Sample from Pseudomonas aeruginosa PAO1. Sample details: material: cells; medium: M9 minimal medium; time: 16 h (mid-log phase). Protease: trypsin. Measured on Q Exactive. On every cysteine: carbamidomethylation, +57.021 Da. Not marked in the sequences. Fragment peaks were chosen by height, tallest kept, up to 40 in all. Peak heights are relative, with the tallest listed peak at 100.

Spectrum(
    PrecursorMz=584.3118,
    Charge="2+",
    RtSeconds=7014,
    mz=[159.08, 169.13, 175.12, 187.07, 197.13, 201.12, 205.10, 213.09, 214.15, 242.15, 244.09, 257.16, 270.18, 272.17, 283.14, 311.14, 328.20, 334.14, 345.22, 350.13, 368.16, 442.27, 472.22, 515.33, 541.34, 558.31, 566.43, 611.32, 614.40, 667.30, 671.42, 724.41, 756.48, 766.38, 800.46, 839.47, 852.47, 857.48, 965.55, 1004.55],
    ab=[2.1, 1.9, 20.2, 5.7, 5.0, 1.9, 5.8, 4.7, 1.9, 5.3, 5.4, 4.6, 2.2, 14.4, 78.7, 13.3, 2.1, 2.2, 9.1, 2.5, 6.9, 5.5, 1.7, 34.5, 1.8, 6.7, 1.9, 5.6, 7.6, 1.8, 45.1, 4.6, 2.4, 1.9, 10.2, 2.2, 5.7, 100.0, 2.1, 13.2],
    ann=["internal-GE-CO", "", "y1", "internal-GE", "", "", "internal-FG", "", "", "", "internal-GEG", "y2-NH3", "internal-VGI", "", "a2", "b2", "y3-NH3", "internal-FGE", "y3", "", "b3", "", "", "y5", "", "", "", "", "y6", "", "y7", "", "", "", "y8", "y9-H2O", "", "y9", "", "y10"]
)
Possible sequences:
1. YFGEGVGIAVR (secure)
PTMs: none
Molecular formula: C54H82N14O15
Error: +0.5 ppm
Matched intensity: 82%
Bond coverage: 8 of 10
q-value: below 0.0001
Species: Pseudomonas aeruginosa
Order taken from the database: G7-I8, A9-V10
Another precursor seems to contribute: QLANEEVIQLGHIER, 3+, precursor 583.65. Ions: b2 (242.15), y5 (611.32), y6 (724.41), y7 (852.47), y8 (965.55)